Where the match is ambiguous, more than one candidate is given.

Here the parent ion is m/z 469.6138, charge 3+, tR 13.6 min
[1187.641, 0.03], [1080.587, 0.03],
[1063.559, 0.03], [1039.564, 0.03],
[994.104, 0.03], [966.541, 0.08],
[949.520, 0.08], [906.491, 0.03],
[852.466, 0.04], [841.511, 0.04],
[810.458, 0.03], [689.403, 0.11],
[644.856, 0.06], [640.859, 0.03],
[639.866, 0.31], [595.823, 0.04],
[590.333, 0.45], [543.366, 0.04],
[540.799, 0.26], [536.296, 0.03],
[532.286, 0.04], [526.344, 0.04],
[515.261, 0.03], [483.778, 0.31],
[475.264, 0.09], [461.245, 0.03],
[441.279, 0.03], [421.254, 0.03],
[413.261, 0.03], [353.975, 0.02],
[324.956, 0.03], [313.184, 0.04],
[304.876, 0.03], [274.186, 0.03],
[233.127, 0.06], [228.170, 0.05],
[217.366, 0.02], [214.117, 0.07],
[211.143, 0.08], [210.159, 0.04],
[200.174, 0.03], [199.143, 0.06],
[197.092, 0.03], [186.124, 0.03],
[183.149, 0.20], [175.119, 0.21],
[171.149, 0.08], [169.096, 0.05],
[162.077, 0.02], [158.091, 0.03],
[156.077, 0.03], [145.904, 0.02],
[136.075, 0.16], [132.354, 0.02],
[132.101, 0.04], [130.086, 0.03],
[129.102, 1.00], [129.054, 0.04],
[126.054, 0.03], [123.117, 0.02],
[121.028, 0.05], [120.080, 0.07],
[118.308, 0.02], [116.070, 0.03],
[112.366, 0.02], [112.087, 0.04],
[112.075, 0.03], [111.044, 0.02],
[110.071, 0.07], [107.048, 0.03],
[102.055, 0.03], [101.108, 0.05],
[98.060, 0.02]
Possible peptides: {"KVVNPYYLRVR": 0.99}
Mods: none
Theoretical neutral mass: 1405.8194 Da
Precursor mass error: +0.1 ppm
Cleavages seen: 7 of 10
Protein: 5'-AMP-activated protein kinase catalytic subunit alpha-1 (PRKAA1, Q13131)
Protein positions: 436-446
Peak assignments: 175.119: y1, 274.186: y2, 543.366: y4, 966.541: y7, 483.778: y7 2+, 1080.587: y8, 540.799: y8 2+, 590.333: y9 2+, 639.866: y10 2+, 228.170: b2, 441.279: b4, 158.091: y1-NH3, 413.261: y3-NH3, 526.344: y4-NH3, 689.403: y5-NH3, 852.466: y6-NH3, 949.520: y7-NH3, 475.264: y7-NH3 2+, 1063.559: y8-NH3, 532.286: y8-NH3 2+, 210.159: b2-H2O, 211.143: b2-NH3, 101.108: a1, 200.174: a2, 171.149: internal-VV-CO, 186.124: internal-VN-CO, 199.143: internal-VV, 214.117: internal-VN, 313.184: internal-VVN, 112.087: immonium R-NH3, 136.075: immonium Y

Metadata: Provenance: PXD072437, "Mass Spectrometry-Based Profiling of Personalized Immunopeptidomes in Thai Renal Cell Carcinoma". The sample was prepared from Homo sapiens. Immunopeptidomes of renal cell carcinoma tumours from 13 patients were profiled to find tumour-specific HLA class I ligands and neoantigens. Patient exome sequencing gave personalised protein databases. Peptides were identified by database search and de novo sequencing, and each tumour's peptides were fractionated and run as a fraction series. Sample conditions: material: kidney tumour tissue; clinical group: renal cell carcinoma; extract: HLA class I immunopeptides (W6/32 immunoprecipitation); fraction: 2. Note that the peptides were measured with no protease digestion. Tandem mass spectra were obtained on Q Exactive HF.